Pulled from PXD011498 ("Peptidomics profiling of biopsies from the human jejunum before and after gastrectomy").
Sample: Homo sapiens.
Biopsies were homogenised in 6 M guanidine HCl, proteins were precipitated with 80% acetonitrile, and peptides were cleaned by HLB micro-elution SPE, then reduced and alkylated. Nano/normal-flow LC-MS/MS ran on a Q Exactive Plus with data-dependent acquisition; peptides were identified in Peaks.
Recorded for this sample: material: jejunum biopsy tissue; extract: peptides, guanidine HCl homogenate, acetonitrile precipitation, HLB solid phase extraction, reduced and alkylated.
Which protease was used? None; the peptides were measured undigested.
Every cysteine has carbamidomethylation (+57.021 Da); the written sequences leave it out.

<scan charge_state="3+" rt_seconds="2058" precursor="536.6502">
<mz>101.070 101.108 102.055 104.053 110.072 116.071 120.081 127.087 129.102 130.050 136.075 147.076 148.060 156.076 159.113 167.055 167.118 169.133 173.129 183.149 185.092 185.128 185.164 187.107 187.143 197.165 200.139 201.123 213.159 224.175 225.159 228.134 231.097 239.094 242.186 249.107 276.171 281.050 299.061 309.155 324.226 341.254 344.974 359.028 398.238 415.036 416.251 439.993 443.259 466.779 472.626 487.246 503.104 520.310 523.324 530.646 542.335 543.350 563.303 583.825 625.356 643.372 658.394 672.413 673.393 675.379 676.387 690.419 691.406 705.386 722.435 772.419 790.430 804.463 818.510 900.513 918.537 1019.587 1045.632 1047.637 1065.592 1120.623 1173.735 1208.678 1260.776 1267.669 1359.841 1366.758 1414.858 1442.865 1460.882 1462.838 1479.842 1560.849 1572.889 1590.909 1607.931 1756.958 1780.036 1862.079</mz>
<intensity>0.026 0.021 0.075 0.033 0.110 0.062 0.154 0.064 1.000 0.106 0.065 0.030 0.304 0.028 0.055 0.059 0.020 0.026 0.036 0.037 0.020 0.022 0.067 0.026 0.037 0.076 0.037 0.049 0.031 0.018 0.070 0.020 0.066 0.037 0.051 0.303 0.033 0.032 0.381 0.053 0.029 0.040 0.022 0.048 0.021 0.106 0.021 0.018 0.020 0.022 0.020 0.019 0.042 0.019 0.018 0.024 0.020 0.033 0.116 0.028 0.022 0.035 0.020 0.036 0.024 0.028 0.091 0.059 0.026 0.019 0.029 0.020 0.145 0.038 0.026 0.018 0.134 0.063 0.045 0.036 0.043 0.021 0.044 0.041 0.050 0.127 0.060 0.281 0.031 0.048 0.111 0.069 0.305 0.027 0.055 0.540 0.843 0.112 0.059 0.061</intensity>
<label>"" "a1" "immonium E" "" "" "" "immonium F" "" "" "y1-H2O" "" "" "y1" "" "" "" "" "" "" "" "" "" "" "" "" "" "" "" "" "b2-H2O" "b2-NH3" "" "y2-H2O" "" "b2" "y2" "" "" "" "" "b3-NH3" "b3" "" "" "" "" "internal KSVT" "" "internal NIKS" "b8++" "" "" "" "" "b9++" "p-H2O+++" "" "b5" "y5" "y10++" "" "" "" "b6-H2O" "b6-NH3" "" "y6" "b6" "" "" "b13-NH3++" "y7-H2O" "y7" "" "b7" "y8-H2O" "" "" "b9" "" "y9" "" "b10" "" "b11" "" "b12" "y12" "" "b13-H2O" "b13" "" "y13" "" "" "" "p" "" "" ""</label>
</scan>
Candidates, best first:
- KLVTTFKNIKSVTE, probability 0.99
Mods: none
Formula: C73H126N18O22
Precursor error: -0.4 ppm
Intensity explained: 46%
Protein match: Fatty acid-binding protein, liver (FABP1, P07148)
Location: 90-103
Taxon: Homo sapiens
Observed mass: 1606.929 Da